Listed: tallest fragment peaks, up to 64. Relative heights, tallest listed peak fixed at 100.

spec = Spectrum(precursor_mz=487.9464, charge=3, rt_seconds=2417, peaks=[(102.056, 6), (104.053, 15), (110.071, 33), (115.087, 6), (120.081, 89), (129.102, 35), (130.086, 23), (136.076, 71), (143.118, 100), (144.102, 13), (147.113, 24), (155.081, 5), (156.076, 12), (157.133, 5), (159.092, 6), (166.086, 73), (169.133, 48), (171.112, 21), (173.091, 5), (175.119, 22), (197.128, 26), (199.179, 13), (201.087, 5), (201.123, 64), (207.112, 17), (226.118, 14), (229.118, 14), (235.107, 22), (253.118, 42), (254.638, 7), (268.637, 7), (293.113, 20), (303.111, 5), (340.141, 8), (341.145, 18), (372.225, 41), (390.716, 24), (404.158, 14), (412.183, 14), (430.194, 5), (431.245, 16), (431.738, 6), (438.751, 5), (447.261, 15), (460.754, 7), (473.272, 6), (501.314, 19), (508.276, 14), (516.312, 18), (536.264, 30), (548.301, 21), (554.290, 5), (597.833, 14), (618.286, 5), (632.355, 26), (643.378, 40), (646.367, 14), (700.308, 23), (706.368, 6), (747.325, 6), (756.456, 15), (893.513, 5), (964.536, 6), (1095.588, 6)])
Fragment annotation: 147.113 = y1 +K; 372.225 = y3 +PQ; 473.272 = y4 +T; 643.378 = y6 +GL; 756.456 = y7 +I; 893.513 = y8 +H; 447.261 = y8++; 1095.588 = y10 +MA; 548.301 = y10++; 597.833 = y11++ +V; 646.367 = y12++ +P; 431.245 = y12+++; 171.112 = b2 +GI; 706.368 = b7; 129.102 = y1-H2O; 130.086 = y1-NH3; 438.751 = y8-NH3++; 143.118 = a2; 340.141 = int. MAH; 536.264 = int. PVMAH; 104.053 = imm(M); 110.071 = imm(H)
Candidate: GIPVMAHIGLTPQK
Reliability: confident
Not ruled out: none
Mods: none
Chemical formula: C66H112N18O17S
Theoretical neutral mass: 1460.8174 Da
Mass error: +0.0 ppm
Bonds covered: 9 of 13
Protein match: 3-methyl-2-oxobutanoate hydroxymethyltransferase (ECM31, P38122)
Location: 160-173
Organism: Saccharomyces cerevisiae
Measured neutral mass: 1460.817 Da
Residues whose order the peaks leave open: G1-I2, M5-A6, G9-L10, P12-Q13

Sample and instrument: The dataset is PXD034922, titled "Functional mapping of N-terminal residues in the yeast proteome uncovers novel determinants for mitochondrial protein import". Origin (species): Saccharomyces cerevisiae. Digestion was done with trypsin. Instrument: Q Exactive; fragmentation: HCD.